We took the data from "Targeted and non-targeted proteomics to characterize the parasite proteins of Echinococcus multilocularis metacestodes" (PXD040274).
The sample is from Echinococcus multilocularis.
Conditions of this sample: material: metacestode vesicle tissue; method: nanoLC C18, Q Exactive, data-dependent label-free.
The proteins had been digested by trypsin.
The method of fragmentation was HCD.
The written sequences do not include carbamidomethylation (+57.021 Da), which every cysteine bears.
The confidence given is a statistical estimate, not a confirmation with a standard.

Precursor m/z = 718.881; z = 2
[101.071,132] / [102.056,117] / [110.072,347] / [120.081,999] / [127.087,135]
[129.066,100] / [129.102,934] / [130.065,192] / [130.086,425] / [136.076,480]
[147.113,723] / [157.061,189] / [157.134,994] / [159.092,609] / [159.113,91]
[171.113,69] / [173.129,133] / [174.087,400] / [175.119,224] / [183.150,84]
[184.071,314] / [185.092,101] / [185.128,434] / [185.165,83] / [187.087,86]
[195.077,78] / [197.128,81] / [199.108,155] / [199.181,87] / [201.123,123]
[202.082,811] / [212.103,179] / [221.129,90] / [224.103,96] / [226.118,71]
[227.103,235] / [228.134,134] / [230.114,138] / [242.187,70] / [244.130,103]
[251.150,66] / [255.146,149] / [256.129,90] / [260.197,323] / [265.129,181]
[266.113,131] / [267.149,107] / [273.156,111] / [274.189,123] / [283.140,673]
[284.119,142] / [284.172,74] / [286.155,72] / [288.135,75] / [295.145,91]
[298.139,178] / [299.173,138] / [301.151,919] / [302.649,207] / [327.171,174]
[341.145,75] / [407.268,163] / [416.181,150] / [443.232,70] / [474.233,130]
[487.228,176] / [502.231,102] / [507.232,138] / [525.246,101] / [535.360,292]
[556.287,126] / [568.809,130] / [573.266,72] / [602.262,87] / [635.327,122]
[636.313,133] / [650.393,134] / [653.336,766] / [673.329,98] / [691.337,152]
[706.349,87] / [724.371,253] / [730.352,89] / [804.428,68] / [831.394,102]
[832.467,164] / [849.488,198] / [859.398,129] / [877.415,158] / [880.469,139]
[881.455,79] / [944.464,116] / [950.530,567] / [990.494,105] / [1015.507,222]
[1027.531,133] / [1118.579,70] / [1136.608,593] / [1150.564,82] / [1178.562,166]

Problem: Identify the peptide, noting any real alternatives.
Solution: NSVWTQADKFLK, near certain

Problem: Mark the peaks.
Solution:
ion	m/z
y_1	147.11
y_2	260.20
y_3	407.27
y_4	535.36
y_5	650.39
y_7	849.49
y_8	950.53
y_9	1136.61
y_9^2	568.81
b_2	202.08
b_3	301.15
b_4	487.23
y_1-18	129.10
y_1-17	130.09
y_2-18	242.19
b_2-18	184.07
b_3-18	283.14
a_2	174.09
a_3	273.16
int. TQ-18	212.10
int. TQ	230.11
int. DK	244.13
int. VW	286.16
int. WT	288.14
int. SVWT	474.23
imm Q	101.07
imm F	120.08
imm W	159.09